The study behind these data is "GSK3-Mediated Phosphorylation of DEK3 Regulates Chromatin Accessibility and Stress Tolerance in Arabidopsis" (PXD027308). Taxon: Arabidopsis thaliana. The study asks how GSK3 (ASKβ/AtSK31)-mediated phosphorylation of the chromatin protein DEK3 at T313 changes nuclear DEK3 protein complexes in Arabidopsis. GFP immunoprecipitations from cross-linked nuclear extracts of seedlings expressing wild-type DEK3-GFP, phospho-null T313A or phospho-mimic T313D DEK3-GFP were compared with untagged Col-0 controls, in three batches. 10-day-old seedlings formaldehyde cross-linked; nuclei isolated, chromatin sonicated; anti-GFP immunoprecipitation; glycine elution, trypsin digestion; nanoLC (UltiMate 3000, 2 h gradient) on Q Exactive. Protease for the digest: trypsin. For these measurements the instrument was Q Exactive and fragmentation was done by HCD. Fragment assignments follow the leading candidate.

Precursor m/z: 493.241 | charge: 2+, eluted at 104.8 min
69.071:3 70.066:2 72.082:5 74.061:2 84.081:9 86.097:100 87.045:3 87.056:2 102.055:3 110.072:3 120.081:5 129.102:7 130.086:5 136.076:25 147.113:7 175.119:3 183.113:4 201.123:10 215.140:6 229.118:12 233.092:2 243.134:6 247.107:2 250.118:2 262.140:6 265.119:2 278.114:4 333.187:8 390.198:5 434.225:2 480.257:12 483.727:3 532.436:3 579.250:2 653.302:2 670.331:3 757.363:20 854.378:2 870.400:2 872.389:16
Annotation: {"175.119": "y1", "333.187": "y3", "480.257": "y4", "670.331": "y5", "757.363": "y6", "872.389": "y7", "229.118": "b2", "854.378": "y7-H2O", "201.123": "a2", "250.118": "internal SW[+3.9949]-CO", "278.114": "internal SW[+3.9949]", "74.061": "immonium T", "86.097": "immonium L/I", "120.081": "immonium F"}
First choice: IDSW[+3.9949]FGTR
Probability correct: 0.90
Could also be: none
Calculated mass: 984.4665 Da
Backbone bonds with an ion: 6 of 7
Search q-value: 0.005
Neutral mass: 984.467 Da
Order not fixed by the main ion series: G6-T7